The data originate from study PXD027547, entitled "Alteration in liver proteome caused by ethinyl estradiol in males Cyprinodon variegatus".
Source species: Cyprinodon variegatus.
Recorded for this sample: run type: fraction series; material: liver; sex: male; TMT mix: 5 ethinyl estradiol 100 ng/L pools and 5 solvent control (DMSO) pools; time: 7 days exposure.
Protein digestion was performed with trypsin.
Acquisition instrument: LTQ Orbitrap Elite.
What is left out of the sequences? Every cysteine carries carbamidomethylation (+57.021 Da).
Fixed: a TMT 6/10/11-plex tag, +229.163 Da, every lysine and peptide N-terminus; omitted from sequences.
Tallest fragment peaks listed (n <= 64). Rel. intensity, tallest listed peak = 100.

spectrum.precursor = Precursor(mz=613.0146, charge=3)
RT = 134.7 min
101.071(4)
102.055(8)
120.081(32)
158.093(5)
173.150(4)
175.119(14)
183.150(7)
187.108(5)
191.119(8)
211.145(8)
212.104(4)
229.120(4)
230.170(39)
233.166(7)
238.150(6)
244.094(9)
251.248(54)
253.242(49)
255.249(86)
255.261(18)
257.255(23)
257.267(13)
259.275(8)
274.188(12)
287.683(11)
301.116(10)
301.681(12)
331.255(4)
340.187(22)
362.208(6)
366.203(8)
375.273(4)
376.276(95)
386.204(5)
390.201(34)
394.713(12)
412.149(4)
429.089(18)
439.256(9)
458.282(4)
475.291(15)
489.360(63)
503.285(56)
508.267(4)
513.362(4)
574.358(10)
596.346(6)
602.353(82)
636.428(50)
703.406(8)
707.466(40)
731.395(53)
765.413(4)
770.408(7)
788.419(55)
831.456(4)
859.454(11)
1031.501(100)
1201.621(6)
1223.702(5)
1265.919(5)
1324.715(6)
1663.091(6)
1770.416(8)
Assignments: 376.276 [y1 +K]; 489.360 [y2 +I]; 636.428 [y3 +F]; 707.466 [y4 +A]; 390.201 [b1 +C]; 503.285 [b2 +L]; 602.353 [b3 +V]; 731.395 [b4 +E]; 788.419 [b5 +G]; 859.454 [b6 +A]; 1031.501 [b8 +GD]; 770.408 [b5-H2O]; 362.208 [a1]; 475.291 [a2]; 574.358 [a3]; 703.406 [a4]; 831.456 [a6]; 229.120 [int VE]; 244.094 [int AGD]; 301.116 [int GAGD]; 102.055 [immonium E]; 120.081 [immonium F]; 230.170 [tag ion]
Potential peptides:
- CLVEGAGDVAFIK - 0.99
Modifications: only the fixed ones; Chemical formula: C77[13C]8H139N17[15N]2O23S; Error: -0.1 ppm; From protein: Serotransferrin (A0A3Q2DRA0); Stretches of unproven order: G7-D8